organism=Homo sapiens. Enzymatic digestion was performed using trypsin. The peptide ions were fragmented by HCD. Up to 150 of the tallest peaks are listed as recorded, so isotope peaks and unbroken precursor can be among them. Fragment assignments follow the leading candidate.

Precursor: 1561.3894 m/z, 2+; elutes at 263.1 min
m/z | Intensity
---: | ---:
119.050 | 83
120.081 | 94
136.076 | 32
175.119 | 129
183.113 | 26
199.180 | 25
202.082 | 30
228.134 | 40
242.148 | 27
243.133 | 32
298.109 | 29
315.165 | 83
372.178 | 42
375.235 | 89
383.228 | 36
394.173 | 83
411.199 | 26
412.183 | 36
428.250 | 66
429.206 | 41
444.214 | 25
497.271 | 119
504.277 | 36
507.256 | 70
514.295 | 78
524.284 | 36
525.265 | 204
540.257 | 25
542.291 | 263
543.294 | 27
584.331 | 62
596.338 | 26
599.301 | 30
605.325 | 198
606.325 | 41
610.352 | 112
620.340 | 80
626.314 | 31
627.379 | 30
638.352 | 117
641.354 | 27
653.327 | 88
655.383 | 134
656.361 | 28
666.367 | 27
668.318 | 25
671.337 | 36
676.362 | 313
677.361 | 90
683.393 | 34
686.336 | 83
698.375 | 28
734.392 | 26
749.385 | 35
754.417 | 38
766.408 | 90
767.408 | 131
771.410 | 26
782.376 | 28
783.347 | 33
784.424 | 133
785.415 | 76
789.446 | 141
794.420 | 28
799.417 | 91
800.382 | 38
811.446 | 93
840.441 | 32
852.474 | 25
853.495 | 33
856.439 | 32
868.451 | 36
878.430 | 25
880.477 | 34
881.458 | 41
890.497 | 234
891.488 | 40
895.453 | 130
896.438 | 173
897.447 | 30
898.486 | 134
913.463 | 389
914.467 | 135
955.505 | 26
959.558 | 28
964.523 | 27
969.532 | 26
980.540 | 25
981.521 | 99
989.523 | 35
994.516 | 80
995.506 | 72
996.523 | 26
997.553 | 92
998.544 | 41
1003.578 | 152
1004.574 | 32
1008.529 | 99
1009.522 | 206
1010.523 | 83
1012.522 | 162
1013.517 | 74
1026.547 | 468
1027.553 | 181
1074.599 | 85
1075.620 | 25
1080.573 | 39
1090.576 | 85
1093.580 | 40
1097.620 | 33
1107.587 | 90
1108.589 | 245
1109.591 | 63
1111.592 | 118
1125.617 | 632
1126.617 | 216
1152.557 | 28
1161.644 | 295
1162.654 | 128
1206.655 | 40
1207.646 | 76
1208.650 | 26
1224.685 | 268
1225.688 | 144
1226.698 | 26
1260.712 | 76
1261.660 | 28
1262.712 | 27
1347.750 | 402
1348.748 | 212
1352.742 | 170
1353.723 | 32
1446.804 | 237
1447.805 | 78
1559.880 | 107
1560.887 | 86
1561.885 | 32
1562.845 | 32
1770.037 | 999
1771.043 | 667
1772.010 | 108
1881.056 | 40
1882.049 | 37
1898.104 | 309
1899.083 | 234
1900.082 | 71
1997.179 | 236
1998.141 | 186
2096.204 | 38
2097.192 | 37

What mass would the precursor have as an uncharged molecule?
3120.764 Da, which is the difference m/z − 1.00728 multiplied by 2.

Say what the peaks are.
175.12 y(1), 202.08 internal-SN, 228.13 b(3), 243.13 internal-LE, 315.17 b(4), 372.18 internal-LEE, 375.24 y(3), 411.20 b(5)-H2O, 412.18 b(5)-NH3, 428.25 internal-ISNI, 429.21 b(5), 504.28 y(4), 514.30 a(6), 524.28 b(6)-H2O, 525.27 b(6)-NH3, 542.29 b(6), 543.29 b(6) iso1, 605.33 y(5), 606.33 y(5) iso1, 627.38 a(7), 638.35 b(7)-NH3, 655.38 b(7), 676.36 y(6), 677.36 y(6) iso1, 766.41 b(8)-H2O, 784.42 b(8), 789.45 y(7), 890.50 y(8), 895.45 b(9)-H2O, 896.44 b(9)-NH3, 897.45 b(9)-NH3 iso1, 913.46 b(9), 914.47 b(9) iso1, 1003.58 y(9), 1004.57 y(9) iso1, 1008.53 b(10)-H2O, 1009.52 b(10)-NH3, 1010.52 b(10)-NH3 iso1, 1026.55 b(10), 1027.55 b(10) iso1, 1097.62 a(11), 1108.59 b(11)-NH3, 1109.59 b(11)-NH3 iso1, 1125.62 b(11), 1126.62 b(11) iso1, 1161.64 y(11), 1162.65 y(11) iso1, 1207.65 b(12)-NH3, 1208.65 b(12)-NH3 iso1, 1224.69 b(12), 1225.69 b(12) iso1, 1226.70 b(12) iso2, 1260.71 y(12), 1347.75 y(13), 1348.75 y(13) iso1, 1352.74 b(13), 1446.80 y(14), 1447.81 y(14) iso1, 1770.04 y(17), 1771.04 y(17) iso1, 1881.06 y(18)-NH3, 1882.05 y(18)-NH3 iso1, 1898.10 y(18), 1997.18 y(19)

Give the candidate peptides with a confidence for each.
GGISNILEELVVQPLLVSVSALTLATETVR
Conf.: confident

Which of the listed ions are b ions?
b3, b4, b5, b6, b7, b8, b9, b10, b11, b12 and b13.

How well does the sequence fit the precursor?
Using the theoretical m/z of 1561.3896, one obtains an error of -0.1 ppm.

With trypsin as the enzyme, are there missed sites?
No, none.

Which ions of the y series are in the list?
y1, y3, y4, y5, y6, y7, y8, y9, y11, y12, y13, y14, y17, y18 and y19.